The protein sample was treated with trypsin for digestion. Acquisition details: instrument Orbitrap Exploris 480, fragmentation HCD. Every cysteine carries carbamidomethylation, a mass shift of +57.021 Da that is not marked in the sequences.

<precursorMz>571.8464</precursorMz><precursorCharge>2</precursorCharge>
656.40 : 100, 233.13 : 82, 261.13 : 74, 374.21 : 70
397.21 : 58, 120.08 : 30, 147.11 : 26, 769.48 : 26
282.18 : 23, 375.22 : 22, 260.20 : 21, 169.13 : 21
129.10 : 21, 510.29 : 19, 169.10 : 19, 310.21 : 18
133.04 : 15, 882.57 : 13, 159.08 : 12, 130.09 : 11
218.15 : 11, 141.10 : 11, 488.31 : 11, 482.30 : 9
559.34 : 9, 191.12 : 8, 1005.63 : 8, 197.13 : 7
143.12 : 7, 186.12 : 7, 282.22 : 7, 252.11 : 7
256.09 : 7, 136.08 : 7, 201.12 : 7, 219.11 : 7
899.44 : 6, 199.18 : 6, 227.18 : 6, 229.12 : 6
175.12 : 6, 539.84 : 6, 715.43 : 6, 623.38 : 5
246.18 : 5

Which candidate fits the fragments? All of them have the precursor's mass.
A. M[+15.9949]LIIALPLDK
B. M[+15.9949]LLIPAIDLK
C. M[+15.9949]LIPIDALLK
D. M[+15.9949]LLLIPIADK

B, sequence M[+15.9949]LLIPAIDLK. A count of matched b and y ions gives 7 for A, 10 for B, 7 for C and 6 for D.

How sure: secure, 99%
Explained peaks:
656.40,y(6)
233.13,a(2)
261.13,b(2)
374.21,b(3)
397.21,internal PAID
147.11,y(1)
769.48,y(7)
282.18,internal IPA
375.22,y(3)
260.20,y(2)
129.10,y(1)-H2O
510.29,internal PAIDL
169.10,internal PA
310.21,b(3)-CH4SO
882.57,y(8)
130.09,y(1)-NH3
141.10,internal PA-CO
488.31,y(4)
559.34,y(5)
197.13,b(2)-CH4SO
201.12,internal ID-CO
199.18,internal LL-CO
227.18,internal LL
229.12,internal ID
539.84,parent-CH4SO^2